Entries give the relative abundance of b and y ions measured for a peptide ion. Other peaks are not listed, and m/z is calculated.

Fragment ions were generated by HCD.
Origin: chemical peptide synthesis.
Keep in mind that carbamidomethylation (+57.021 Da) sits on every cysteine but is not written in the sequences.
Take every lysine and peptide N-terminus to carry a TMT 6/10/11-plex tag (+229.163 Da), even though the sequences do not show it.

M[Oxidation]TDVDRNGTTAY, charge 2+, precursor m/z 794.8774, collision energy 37
182.0812[15.9][y1] 253.1183[9.1][y2] 354.1660[2.3][y3] 377.2056[9.1][b1] 593.2802[13.6][b3]
668.8218[2.3][b10++] 692.3486[6.8][b4] 704.3404[6.8][b11++] 782.3792[93.2][y7] 807.3756[11.4][b5]
897.4061[9.1][y8] 996.4745[100.0][y9] 1111.5015[95.5][y10] 1212.5491[38.6][y11]

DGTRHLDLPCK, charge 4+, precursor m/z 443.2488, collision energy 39
266.1469[1.0][b5+++] 317.1832[12.0][y3++] 330.1873[5.0][b4++] 342.1840[14.0][b7+++] 345.1971[3.0][b1]
376.2757[22.0][y1] 398.7168[11.0][b5++] 455.2588[5.0][b6++] 512.7723[100.0][b7++] 536.3064[28.0][y2]
569.3143[8.0][b8++] 633.3591[8.0][y3] 634.3608[3.0][y8++] 659.3674[2.0][b4]

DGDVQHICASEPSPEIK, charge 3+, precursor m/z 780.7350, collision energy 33
345.1971[2.0][b1] 358.2312[22.0][y4++] 376.2757[25.0][y1] 401.7472[3.0][y5++] 441.2194[100.0][b6++]
450.2736[8.0][y6++] 489.3598[16.0][y2] 497.7614[35.0][b7++] 517.2455[16.0][b3] 577.7767[46.0][b8++]
613.2953[30.0][b9++] 616.3140[9.0][b4] 618.4024[4.0][y3] 656.8113[18.0][b10++] 715.4551[43.0][y4]
721.3326[35.0][b11++] 744.3726[56.0][b5] 769.8589[4.0][b12++] 798.9163[3.0][y12++] 802.4872[11.0][y5]
813.3750[4.0][b13++] 881.4315[17.0][b6] 899.5400[82.0][y6] 994.5155[8.0][b7] 1028.5825[4.0][y7]
1115.6146[10.0][y8] 1186.6517[7.0][y9] 1346.6824[9.0][y10] 1441.6580[3.0][b11] 1459.7664[2.0][y11]

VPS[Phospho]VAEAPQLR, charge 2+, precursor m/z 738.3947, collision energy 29
175.1190[11.0][y1] 288.2030[2.0][y2] 329.2386[100.0][b1] 426.2914[1.0][b2] 513.3143[9.0][y4]
574.2790[3.0][y10++] 584.3515[22.0][y5] 713.3940[4.0][y6] 784.4312[7.0][y7] 883.4996[9.0][y8]
892.4379[3.0][b6] 963.4750[3.0][b7] 1147.5507[5.0][y10] 1301.6704[1.0][b10]

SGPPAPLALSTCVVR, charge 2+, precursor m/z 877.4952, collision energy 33
175.1190[50.0][y1] 274.1874[7.0][y2] 317.2022[78.0][b1] 373.2558[5.0][y3] 374.2237[100.0][b2]
471.2765[27.0][b3] 533.2864[7.0][y4] 558.3157[6.0][y10++] 568.3292[3.0][b4] 593.8343[2.0][y11++]
634.3341[7.0][y5] 639.3663[92.0][b5] 690.8870[65.0][y13++] 719.3978[4.0][y14++] 721.3661[16.0][y6]
834.4502[12.0][y7] 849.5032[16.0][b7] 905.4873[15.0][y8] 920.5403[25.0][b8] 1018.5714[5.0][y9]
1033.6244[18.0][b9] 1115.6241[86.0][y10] 1120.6564[7.0][b10] 1186.6613[10.0][y11] 1221.7041[5.0][b11]
1283.7140[37.0][y12] 1380.7667[31.0][y13] 1437.7882[35.0][y14] 1480.8031[3.0][b13] 1579.8716[6.0][b14]

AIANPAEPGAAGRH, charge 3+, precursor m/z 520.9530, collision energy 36
156.0768[2.0][y1] 284.6512[1.0][y6++] 301.2073[4.0][b1] 333.1775[23.0][y7++] 369.1993[3.0][y3]
414.2914[9.0][b2] 440.2365[6.0][y4] 485.3285[13.0][b3] 511.2736[7.0][y5] 568.2950[17.0][y6]
599.3714[100.0][b4] 665.3478[48.0][y7] 696.4242[2.0][b5] 767.4613[7.0][b6] 794.3904[8.0][y8]
896.5039[7.0][b7]

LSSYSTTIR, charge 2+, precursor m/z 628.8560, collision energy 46
175.1190[100.0][y1] 288.2030[14.0][y2] 343.2543[33.0][b1] 389.2507[6.0][y3] 430.2863[24.0][b2]
490.2984[4.0][y4] 517.3184[60.0][b3] 577.3304[5.0][y5] 680.3817[32.0][b4] 740.3937[5.0][y6]
767.4137[24.0][b5] 827.4258[4.0][y7] 868.4614[5.0][b6] 914.4578[8.0][y8] 969.5090[1.0][b7]

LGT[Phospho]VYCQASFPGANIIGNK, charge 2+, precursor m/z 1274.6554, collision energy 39
343.2543[37.0][b1] 376.2757[63.0][y1] 400.2757[25.0][b2] 490.3187[20.0][y2] 547.3401[100.0][y3]
660.4242[47.0][y4] 773.5082[15.0][y5] 887.5512[18.0][y6] 958.5883[8.0][y7] 1112.6625[78.0][y9]
1259.7310[13.0][y10] 1346.7629[19.0][y11]

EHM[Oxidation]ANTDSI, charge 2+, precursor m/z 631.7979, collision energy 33
132.1019[4.0][y1] 219.1339[20.0][y2] 357.6758[24.0][b4++] 359.2128[7.0][b1] 414.6972[55.0][b5++]
435.2086[6.0][y4] 465.2211[28.0][b6++] 496.2717[30.0][b2] 522.7345[100.0][b7++] 566.2505[29.0][b8++]
643.3071[20.0][b3] 714.3442[18.0][b4] 828.3871[17.0][b5] 929.4348[5.0][b6] 1044.4618[4.0][b7]

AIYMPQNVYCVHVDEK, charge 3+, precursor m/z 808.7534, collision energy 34
301.2073[14.0][b1] 376.2757[26.0][y1] 414.2914[14.0][b2] 428.7399[42.0][y5++] 478.2741[5.0][y6++]
505.3183[29.0][y2] 558.2895[11.0][y7++] 577.3547[35.0][b3] 620.3453[64.0][y3] 639.8211[14.0][y8++]
689.3553[4.0][y9++] 708.3952[100.0][b4] 719.4137[49.0][y4] 746.3768[3.0][y10++] 853.4232[13.0][b12++]
856.4726[52.0][y5] 858.9325[16.0][y12++] 902.9575[3.0][b13++] 933.5065[14.0][b6] 955.5410[13.0][y6]
960.4709[3.0][b14++] 1047.5494[17.0][b7] 1115.5717[10.0][y7] 1146.6179[11.0][b8] 1278.6350[13.0][y8]
1309.6812[3.0][b9]

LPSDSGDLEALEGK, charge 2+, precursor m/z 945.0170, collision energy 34
343.2543[100.0][b1] 376.2757[10.0][y1] 433.2972[37.0][y2] 440.3070[2.0][b2] 527.3391[2.0][b3]
562.3398[20.0][y3] 642.3660[34.0][b4] 675.4238[13.0][y4] 729.3980[2.0][b5] 746.4610[20.0][y5]
773.8936[10.0][y13++] 786.4195[1.0][b6] 875.5035[8.0][y6] 901.4465[16.0][b7] 988.5876[17.0][y7]
1014.5305[3.0][b8] 1103.6146[2.0][y8] 1143.5731[7.0][b9] 1160.6360[3.0][y9] 1214.6102[4.0][b10]
1247.6681[15.0][y10] 1327.6943[3.0][b11] 1362.6949[1.0][y11] 1449.7271[1.0][y12] 1456.7368[4.0][b12]
1546.7798[19.0][y13]

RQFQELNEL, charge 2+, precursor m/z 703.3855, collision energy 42
132.1019[11.0][y1] 386.2713[16.0][b1] 395.2321[33.0][b4++] 459.7534[100.0][b5++] 514.3299[5.0][b2]
516.2954[21.0][b6++] 573.3169[41.0][b7++] 637.8382[5.0][b8++] 661.3983[14.0][b3] 789.4569[14.0][b4]
918.4995[36.0][b5] 1031.5835[5.0][b6] 1145.6265[8.0][b7]

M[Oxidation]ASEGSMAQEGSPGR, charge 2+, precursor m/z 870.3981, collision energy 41
175.1190[53.1][y1] 232.1404[4.9][y2] 329.1932[72.9][y3] 377.2056[8.6][b1] 416.2252[14.8][y4]
448.2427[2.5][b2] 473.2467[100.0][y5] 602.2892[17.3][y6] 730.3478[12.3][y7] 801.3849[30.9][y8]
808.3708[7.4][b6] 932.4254[9.9][y9] 939.4113[3.7][b7] 1010.4484[6.2][b8] 1019.4575[6.2][y10]
1076.4789[27.1][y11] 1205.5215[16.1][y12] 1292.5536[16.1][y13] 1363.5907[27.1][y14]